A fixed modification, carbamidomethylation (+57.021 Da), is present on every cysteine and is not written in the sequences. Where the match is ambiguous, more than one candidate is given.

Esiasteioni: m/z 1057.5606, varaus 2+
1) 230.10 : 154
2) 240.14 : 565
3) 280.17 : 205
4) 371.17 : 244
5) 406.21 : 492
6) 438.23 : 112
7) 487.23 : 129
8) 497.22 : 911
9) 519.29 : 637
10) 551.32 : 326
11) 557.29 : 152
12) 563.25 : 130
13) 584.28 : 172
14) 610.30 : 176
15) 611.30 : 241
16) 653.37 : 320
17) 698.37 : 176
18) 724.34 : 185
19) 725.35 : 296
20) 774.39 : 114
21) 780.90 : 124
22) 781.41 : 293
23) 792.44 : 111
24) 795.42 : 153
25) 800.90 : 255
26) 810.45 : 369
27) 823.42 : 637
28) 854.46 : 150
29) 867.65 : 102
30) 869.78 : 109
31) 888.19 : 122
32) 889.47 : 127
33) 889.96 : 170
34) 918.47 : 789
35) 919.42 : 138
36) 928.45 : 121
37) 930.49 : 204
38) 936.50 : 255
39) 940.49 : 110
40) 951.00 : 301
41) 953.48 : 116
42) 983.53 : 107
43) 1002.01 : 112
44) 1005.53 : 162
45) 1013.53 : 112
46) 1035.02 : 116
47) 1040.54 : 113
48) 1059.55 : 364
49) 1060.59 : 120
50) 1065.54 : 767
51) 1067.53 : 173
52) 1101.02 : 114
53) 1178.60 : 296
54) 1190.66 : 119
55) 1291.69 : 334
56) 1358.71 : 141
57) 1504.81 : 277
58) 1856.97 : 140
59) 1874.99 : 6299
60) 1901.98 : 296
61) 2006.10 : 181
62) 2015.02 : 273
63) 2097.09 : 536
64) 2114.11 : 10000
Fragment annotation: 438.23 is y3; 551.32 is y4; 781.41 is y6; 918.47 is y7; 1065.54 is y8; 1178.60 is y9; 1291.69 is y10; 1504.81 is y13; 889.47 is y15++; 1874.99 is y16; 240.14 is b2; 497.22 is b4; 610.30 is b5; 724.34 is b7; 823.42 is b8; 936.50 is b9; 1856.97 is y16-H2O; 795.42 is a8; 2114.11 is p; 371.17 is int. PCI; 584.28 is int. PCIGGV
Putative peptide: (+26.02)-VNPCIGGVILFHETLYQK
Probability: 90%
Not ruled out: n/a
PTMs: an acetaldehyde adduct on the N-terminus | Theoretical neutral mass: 2113.1030 Da | Precursor error: +1.7 ppm | Share of listed intensity explained: 73% | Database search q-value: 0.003

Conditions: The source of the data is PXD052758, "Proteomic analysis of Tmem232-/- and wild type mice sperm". The sample was sourced from Mus musculus. enzyme=trypsin. Acquisition instrument: timsTOF Pro. Processing: isotope clusters collapsed and converted to charge 1; other peaks left as measured.